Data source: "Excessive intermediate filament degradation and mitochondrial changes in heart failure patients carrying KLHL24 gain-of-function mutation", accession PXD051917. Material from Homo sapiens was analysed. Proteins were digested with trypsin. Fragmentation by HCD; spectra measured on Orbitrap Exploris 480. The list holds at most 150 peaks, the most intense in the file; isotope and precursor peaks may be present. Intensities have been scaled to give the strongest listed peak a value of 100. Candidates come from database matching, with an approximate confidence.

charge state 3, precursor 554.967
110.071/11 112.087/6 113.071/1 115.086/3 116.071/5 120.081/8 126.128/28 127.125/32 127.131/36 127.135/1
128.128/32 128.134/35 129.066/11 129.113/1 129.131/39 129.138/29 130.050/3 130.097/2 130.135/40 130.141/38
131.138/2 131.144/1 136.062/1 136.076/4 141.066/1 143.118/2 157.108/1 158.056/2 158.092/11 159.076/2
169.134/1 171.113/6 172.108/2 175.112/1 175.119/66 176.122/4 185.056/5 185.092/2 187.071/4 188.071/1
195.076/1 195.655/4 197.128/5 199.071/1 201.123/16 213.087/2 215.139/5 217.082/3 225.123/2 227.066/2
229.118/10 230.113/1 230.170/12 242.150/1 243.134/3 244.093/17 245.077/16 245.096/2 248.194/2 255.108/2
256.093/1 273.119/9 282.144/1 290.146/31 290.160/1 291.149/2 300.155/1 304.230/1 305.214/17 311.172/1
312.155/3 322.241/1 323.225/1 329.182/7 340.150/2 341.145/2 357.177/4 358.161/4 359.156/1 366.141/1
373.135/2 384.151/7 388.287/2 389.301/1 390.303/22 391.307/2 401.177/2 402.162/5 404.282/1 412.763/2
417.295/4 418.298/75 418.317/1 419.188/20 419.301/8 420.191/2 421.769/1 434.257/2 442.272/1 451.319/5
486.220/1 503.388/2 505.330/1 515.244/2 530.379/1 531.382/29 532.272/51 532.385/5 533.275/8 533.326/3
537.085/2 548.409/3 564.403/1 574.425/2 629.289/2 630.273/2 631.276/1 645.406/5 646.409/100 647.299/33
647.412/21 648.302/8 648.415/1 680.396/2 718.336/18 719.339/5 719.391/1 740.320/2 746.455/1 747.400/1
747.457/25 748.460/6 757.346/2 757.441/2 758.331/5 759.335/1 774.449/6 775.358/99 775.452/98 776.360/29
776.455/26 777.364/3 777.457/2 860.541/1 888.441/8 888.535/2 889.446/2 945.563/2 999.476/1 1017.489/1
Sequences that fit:
1. (+304.21)-ILDEIGADIEDR | firm
Modifications: a TMTpro tag on the N-terminus; Calculated monoisotopic mass: 1661.8797 Da; Explained intensity: 89%; Protein: Pyrroline-5-carboxylate reductase 1, mitochondrial (PYCR1, P32322); Protein positions: 78-89; Protein's organism: Homo sapiens; Neutral mass: 1661.879 Da; Termini: one end was not made by the enzyme; Order not shown by the fragments: none
Annotated peaks: 112.087: R-17 immonium; 126.128: tag reporter; 127.125: tag reporter; 127.131: tag reporter; 127.135: tag reporter; 128.128: tag reporter; 128.134: tag reporter; 129.066: internal GA; 129.113: R immonium; 129.131: tag reporter; 129.138: tag reporter; 130.135: tag reporter; 130.141: tag reporter; 131.138: tag reporter; 131.144: tag reporter; 143.118: internal IG-28; 157.108: y1-18; 158.092: y1-17; 159.076: internal AD-28; 171.113: internal IG; 175.119: y1; 176.122: y1 13C; 187.071: internal AD; 201.123: internal LD-28; 215.139: internal EI-28; 217.082: internal DE-28; 225.123: internal EI-18; 227.066: internal DE-18; 229.118: internal LD; 242.150: internal IGA; 243.134: internal EI; 244.093: internal GAD; 245.077: internal DE; 245.096: internal GAD 13C; 273.119: y2-17; 282.144: internal EIG-18; 290.146: y2; 291.149: y2 13C; 300.155: internal EIG; 305.214: intact tag; 340.150: internal LDE-18; 357.177: internal IGAD; 358.161: internal LDE; 390.303: a1; 391.307: a1 13C; 401.177: y3-18; 402.162: y3-17; 418.298: b1; 419.188: y3; 419.301: b1 13C; 420.191: y3 13C; 503.388: a2; 515.244: y4-17; 531.382: b2; 532.272: y4; 532.385: b2 13C; 533.275: y4 13C; 629.289: y5-18; 630.273: y5-17; 631.276: y5-17 13C; 646.409: b3; 647.299: y5; 647.412: b3 13C; 648.302: y5 13C; 648.415: b3 13C2; 718.336: y6; 719.339: y6 13C; 747.457: a4; 748.460: a4 13C; 757.346: y7-18; 757.441: b4-18; 758.331: y7-17; 759.335: y7-17 13C; 775.358: y7; 775.452: b4; 776.360: y7 13C; 776.455: b4 13C; 777.364: y7 13C2; 777.457: b4 13C2; 860.541: a5; 888.441: y8; 888.535: b5; 889.446: y8 13C; 945.563: b6; 999.476: y9-18; 1017.489: y9